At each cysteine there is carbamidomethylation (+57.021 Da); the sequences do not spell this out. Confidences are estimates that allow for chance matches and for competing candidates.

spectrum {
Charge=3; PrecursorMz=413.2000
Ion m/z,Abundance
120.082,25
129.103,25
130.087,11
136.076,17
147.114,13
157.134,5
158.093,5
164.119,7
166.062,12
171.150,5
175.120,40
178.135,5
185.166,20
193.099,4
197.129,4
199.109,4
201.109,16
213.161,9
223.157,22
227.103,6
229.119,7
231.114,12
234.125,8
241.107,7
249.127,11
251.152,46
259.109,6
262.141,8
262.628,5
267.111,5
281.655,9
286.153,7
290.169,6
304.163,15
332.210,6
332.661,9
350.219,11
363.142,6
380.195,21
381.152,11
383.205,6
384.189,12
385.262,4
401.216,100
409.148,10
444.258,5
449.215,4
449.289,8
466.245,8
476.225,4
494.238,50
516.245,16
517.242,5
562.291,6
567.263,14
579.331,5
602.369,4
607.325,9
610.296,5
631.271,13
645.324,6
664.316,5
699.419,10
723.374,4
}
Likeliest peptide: IHENIDDPER
Assignment confidence: 0.99
Lower-ranked matches: none found
Formula: C51H80N16O20
Mass error: +3.8 ppm
Matched intensity: 55%
Bonds covered: 8 of 9
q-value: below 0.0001
Order not shown by the fragments: I1-H2
What each peak is: 401.22 = y3, 494.24 = b4, 251.15 = b2, 175.12 = y1, 223.16 = a2, 380.20 = b3, 201.11 = y3 2+, 516.25 = y4, 304.16 = y2, 631.27 = y5, 384.19 = y3-NH3, 381.15 = int HEN, 607.33 = b5, 466.25 = a4, 286.15 = y2-H2O, 229.12 = int ID, 227.10 = int PE, 383.21 = y3-H2O, 363.14 = int HEN-H2O, 267.11 = int HE, 579.33 = a5, 158.09 = y1-NH3, 199.11 = int PE-CO, 476.23 = b4-H2O

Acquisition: Organism of origin: Arabidopsis thaliana. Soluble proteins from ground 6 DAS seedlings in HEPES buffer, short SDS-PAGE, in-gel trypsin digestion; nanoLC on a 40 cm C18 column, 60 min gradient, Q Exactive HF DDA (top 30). Conditions of this sample: strain: Col-0; genotype: wild type; material: seedlings (cotyledons); treatment: lincomycin; time: 6 days after sowing; extract: soluble protein fraction. Proteins were digested with trypsin.